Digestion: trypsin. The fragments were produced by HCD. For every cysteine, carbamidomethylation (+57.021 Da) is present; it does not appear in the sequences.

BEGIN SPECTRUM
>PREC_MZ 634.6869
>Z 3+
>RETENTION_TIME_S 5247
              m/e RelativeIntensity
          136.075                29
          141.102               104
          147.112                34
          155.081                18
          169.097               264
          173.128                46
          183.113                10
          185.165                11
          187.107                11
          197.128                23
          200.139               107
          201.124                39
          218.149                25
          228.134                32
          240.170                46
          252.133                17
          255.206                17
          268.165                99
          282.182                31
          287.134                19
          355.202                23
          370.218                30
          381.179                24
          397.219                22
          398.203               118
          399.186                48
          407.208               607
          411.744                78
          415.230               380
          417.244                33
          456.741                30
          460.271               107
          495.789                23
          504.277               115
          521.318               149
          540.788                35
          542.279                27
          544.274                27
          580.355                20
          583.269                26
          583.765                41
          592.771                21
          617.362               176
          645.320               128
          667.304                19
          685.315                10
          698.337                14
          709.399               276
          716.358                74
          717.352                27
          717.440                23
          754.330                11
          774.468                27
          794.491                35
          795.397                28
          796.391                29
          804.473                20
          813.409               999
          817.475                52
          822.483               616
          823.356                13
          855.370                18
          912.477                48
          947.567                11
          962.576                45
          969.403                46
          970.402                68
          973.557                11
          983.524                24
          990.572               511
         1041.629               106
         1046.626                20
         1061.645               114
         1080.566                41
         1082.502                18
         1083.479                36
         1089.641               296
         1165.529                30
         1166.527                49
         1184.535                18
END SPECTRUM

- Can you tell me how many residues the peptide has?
  Peptide length = 18 residues.

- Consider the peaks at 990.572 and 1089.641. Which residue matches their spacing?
  A gap of 99.069 fits valine (V), residue mass 99.068.

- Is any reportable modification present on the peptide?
  Yes, it is modified: carbamylation on the N-terminus.

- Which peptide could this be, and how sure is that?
  (+43.01)-GLRPLELPAVPATEPGNK (99%)

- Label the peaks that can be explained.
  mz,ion
141.102,internal-PA-CO
147.112,y1
155.081,internal-PG
169.097,internal-PA
197.128,internal-VP
268.165,internal-PAV
282.182,internal-LPA
355.202,b6++
370.218,b3
397.219,y4-H2O
398.203,y4-NH3
399.186,internal-PATE
407.208,y8++
411.744,b7++
415.230,y4
456.741,y9++
460.271,b8++
495.789,b9++
540.788,y11++
544.274,y5
580.355,b5
645.320,y6
709.399,b6
716.358,y7
794.491,a7
795.397,y8-H2O
796.391,y8-NH3
804.473,b7-H2O
813.409,y8
822.483,b7
912.477,y9
962.576,a9
983.524,y10
990.572,b9
1061.645,a10
1080.566,y11
1089.641,b10